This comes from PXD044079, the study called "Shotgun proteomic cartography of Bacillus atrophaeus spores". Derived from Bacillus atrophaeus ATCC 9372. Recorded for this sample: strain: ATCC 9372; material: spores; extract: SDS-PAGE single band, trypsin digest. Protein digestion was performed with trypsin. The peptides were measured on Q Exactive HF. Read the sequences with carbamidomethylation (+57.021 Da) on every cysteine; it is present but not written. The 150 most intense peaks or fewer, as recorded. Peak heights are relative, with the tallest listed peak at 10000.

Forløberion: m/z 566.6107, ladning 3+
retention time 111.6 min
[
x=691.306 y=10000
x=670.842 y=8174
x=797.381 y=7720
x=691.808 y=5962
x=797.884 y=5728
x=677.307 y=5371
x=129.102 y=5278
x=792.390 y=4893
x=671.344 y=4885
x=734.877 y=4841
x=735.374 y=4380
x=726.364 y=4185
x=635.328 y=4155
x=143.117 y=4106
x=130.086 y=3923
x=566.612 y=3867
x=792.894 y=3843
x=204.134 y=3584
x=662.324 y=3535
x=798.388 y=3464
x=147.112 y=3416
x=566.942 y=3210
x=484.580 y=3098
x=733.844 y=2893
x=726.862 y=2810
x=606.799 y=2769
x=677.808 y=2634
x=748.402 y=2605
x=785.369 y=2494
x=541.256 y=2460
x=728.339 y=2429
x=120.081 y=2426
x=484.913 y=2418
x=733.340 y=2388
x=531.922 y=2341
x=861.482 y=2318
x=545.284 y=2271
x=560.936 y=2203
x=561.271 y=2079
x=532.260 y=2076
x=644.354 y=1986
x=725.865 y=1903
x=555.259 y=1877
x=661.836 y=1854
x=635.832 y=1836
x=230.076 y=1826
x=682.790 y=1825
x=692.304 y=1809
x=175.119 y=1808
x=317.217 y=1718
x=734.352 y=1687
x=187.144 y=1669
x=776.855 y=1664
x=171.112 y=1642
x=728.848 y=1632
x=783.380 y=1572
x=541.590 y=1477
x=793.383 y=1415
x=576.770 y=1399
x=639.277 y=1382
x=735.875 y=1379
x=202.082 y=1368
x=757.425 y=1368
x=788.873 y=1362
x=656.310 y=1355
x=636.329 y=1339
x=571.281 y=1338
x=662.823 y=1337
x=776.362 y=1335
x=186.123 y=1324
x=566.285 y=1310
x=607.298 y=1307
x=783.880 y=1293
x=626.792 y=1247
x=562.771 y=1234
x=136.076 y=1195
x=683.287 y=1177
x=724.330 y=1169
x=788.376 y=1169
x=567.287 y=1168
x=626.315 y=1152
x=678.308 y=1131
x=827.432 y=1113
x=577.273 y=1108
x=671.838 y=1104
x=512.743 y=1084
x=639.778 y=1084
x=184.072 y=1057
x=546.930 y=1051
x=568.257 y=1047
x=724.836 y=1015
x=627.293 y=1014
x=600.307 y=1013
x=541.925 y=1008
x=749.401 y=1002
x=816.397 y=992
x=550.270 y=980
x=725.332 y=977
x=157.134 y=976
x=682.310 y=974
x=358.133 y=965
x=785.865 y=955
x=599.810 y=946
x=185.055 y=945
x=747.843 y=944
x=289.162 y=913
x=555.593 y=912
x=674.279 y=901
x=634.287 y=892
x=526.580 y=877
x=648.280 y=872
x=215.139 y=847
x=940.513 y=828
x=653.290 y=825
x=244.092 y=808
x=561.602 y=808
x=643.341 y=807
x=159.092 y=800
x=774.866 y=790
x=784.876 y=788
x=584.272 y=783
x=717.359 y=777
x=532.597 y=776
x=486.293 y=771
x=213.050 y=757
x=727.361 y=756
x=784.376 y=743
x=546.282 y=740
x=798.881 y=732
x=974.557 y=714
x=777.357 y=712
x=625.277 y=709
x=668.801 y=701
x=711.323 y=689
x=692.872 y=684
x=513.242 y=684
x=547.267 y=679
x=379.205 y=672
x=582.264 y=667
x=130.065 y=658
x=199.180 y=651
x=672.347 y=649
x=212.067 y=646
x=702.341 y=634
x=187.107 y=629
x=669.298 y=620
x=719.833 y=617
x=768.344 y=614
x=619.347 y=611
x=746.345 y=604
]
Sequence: NDQAAVFALGGLGEIGK, carrying a calcium ion in place of two protons (+37.947 Da) at an undetermined site
Certainty: strong, 90%
From protein: Ribonuclease J (rnj, A0ABM5LVU7) | Protein positions: 6-22
Interpreted peaks:
120.08 → immonium F
129.10 → y1-H2O+
130.09 → y1-NH3+
147.11 → y1+
186.12 → y2-H2O+
187.11 → y2-NH3+
202.08 → a2+
204.13 → y2+
212.07 → b2-H2O+
213.05 → b2-NH3+
230.08 → b2+
317.22 → y3+
358.13 → b3+
550.27 → y11++
560.94 → precursor-NH3+++
561.27 → precursor-NH3+++ iso1
561.60 → precursor-NH3+++ iso2
566.61 → precursor+++
566.94 → precursor+++ iso1
599.81 → y12++
600.31 → y12++ iso1
626.32 → y13-H2O++
635.33 → y13++
635.83 → y13++ iso1
636.33 → y13++ iso2
661.84 → y14-H2O++
662.32 → y14-NH3++
662.82 → y14-NH3++ iso1
670.84 → y14++
671.34 → y14++ iso1
711.32 → y7+
725.87 → y15-H2O++
726.36 → y15-NH3++
726.86 → y15-NH3++ iso1
727.36 → y15-NH3++ iso2
728.34 → b7-H2O+
734.88 → y15++
735.37 → y15++ iso1
735.88 → y15++ iso2
746.35 → b7+
768.34 → y8+
783.38 → y16-H2O++
783.88 → y16-H2O++ iso1
784.38 → y16-H2O++ iso2
784.88 → y16-H2O++ iso3
792.39 → y16++
792.89 → y16++ iso1